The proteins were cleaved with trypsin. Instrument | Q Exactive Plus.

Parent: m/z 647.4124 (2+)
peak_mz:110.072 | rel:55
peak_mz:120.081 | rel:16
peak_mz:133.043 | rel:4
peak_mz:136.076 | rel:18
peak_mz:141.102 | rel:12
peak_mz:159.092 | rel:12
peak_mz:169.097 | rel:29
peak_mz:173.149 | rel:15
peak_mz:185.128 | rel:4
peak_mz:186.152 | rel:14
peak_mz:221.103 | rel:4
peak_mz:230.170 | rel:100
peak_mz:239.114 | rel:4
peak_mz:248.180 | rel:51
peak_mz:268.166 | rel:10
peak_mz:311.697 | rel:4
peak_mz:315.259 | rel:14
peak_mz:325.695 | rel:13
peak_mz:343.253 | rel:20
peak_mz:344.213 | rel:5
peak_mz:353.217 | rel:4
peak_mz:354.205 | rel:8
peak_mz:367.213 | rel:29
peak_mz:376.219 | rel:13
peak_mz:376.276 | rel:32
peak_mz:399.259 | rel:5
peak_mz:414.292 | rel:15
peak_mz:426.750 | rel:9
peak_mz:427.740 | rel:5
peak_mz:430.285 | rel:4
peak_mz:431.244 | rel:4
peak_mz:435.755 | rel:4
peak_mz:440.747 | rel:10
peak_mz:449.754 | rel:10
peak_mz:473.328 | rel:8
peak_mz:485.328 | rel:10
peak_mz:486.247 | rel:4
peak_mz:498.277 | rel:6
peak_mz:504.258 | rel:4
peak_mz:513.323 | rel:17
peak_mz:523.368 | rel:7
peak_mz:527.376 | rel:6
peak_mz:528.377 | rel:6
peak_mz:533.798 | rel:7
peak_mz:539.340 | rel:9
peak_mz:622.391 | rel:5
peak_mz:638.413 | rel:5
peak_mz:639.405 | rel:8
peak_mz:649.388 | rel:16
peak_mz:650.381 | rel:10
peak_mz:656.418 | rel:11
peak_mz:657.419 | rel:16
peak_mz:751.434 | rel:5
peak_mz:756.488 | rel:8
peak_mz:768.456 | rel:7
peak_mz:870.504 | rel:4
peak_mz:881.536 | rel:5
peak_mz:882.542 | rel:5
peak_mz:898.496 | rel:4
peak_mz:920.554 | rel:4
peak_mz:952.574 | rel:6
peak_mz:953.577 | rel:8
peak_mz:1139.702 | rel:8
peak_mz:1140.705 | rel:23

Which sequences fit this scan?
(+229.16)-LALEVYK(+229.16)
Reliability: 98%

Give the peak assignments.
tag ion = 230.170, y1 = 376.276, b1 = 343.253, immonium Y = 136.076, b2 = 414.292, a1 = 315.259, b4 = 656.418, y2 = 539.340, b3 = 527.376, y3 = 638.413

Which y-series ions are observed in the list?
y1, y2 and y3.

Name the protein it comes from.
C4b-binding protein alpha chain (C4BPA, Q28065), residues 570 to 576; it is shared, with other genes numbering 1.

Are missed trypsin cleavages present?
Zero missed sites.